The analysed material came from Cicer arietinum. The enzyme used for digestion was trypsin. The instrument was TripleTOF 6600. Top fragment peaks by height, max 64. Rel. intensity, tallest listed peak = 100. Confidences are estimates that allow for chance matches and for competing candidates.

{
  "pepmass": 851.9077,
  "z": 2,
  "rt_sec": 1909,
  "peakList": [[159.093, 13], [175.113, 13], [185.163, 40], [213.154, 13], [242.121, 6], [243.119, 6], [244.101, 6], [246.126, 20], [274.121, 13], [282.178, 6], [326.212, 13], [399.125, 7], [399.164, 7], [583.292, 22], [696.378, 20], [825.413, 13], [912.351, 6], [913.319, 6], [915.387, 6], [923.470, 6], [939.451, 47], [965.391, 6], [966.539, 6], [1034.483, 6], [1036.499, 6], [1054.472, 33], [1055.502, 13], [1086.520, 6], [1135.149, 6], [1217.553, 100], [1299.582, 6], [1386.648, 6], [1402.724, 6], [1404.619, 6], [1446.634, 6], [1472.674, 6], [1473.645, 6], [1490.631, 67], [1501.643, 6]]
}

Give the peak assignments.
583.292 (y_5), 696.378 (y_6 +L), 825.413 (y_7 +E), 939.451 (y_8 +N), 1054.472 (y_9 +D), 1217.553 (y_10 +Y), 1490.631 (y_12 +SW), 1473.645 (y_12-NH3), 282.178 (b_3-H2O), 185.163 (a_2), 246.126 (internal SW-CO), 274.121 (internal SW), 159.093 (immonium W)

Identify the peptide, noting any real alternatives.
{"LVSWYDNELGYSTR": "99%"}